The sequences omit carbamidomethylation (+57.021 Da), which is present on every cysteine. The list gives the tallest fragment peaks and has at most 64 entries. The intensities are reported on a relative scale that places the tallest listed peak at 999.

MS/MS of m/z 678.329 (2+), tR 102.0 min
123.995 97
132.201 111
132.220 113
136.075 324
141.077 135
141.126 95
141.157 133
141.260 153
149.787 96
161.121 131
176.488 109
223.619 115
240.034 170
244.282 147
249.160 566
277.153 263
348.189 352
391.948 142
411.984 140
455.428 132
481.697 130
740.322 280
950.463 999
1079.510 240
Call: YLEPLYNDYR(+10) 0.80; alternatively none of these 0.20
Matched peaks: 136.075 (imm. Y) | 249.160 (a2+) | 277.153 (b2+) | 348.189 (y2+) | 740.322 (y5+) | 950.463 (y7+) | 1079.510 (y8+)

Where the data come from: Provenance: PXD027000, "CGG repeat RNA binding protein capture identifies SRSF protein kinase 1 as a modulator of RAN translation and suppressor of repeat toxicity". The origin of the sample is Homo sapiens. Recorded for this sample: strain: HEK293T; material: cells; extract: FLAG pull-down of PP7-tagged RNA. Digestion: trypsin. Instrument: Orbitrap Fusion, HCD.